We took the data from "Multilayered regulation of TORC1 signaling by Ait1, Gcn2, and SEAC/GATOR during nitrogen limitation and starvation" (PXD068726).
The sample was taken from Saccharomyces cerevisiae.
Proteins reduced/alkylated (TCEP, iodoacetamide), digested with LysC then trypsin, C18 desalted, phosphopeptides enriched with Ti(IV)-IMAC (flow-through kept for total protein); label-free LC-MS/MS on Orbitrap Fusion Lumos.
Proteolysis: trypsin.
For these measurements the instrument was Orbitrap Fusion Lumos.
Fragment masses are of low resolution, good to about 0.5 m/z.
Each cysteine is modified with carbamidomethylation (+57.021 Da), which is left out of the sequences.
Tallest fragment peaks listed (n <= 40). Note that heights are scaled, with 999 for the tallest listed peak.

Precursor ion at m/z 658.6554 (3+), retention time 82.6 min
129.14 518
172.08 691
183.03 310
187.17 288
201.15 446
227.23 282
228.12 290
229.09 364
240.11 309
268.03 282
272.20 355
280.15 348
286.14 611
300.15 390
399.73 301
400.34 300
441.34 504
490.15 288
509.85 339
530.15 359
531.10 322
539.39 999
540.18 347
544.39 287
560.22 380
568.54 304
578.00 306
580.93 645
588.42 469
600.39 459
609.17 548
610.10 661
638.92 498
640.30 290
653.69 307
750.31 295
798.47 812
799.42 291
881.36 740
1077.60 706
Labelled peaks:
- 600.39: y_5
- 798.47: y_7
- 172.08: b_2
- 286.14: b_3
- 129.14: y_1-18
- 268.03: b_3-18
- 490.15: y_8(2+) or b_10-17(2+)
- 588.42: y_10(2+) or b_12-98(2+)
- 638.92: y_11(2+) or b_13-98(2+)
Sequences that fit:
1. NGNLDLATPVT(ph)PTSHQTK | 90%
Calculated mass: 1972.9255 Da | Mass error: +9.5 ppm | Matched intensity: 27% | Cleavages seen: 4 of 17 | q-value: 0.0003 | Protein match: Kelch repeat-containing protein 1 (KEL1, P38853) | Precursor neutral mass: 1972.944 Da